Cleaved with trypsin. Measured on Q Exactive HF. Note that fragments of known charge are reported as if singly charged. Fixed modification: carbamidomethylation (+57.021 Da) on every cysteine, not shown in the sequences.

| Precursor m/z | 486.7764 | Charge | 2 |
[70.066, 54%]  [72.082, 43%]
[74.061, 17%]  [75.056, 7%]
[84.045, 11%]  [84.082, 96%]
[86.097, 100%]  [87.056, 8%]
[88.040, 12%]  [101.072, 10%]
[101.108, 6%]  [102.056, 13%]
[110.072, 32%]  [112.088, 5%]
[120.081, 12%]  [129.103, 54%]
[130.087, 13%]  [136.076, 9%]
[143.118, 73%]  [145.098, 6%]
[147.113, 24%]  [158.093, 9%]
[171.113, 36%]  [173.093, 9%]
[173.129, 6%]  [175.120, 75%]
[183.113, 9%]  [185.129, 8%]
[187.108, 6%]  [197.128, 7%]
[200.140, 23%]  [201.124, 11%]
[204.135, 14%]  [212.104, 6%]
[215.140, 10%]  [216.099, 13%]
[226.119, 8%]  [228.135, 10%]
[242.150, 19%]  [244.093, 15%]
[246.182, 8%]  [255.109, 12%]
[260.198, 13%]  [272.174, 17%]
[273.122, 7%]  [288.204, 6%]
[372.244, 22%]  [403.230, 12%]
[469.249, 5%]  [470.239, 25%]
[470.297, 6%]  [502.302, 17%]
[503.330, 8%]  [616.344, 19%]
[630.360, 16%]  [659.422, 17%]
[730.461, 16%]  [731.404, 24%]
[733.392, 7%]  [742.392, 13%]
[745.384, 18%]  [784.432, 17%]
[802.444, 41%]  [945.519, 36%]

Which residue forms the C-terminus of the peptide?
That is arginine (R).

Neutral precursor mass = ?
That works out to 971.538 Da: (m/z − 1.00728) × 2.

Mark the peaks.
175.12 → y1 +R
403.23 → y3 +VE
502.30 → y4 +V
630.36 → y5 +Q
731.40 → y6 +T
802.44 → y7 +A
171.11 → b2 +GI
242.15 → b3 +A
158.09 → y1-NH3
784.43 → y7-H2O
143.12 → a2
72.08 → immonium V
74.06 → immonium T
84.05 → immonium E-H2O
86.10 → immonium L/I
101.07 → immonium Q
102.06 → immonium E
112.09 → immonium R-NH3

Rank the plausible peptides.
GIATQVVER - 99%

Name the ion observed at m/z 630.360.
m/z 630.360 = y5; the last 5 residues (QVVER), charge 1+.

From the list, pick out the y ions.
y1, y3, y4, y5, y6 and y7.

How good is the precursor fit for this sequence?
The m/z calculates to 486.7773, so the error is -1.8 ppm.

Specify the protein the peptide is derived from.
Lipoprotein (SRIMR7_22945, A0ABY3Z3Y6), residues 216 to 224.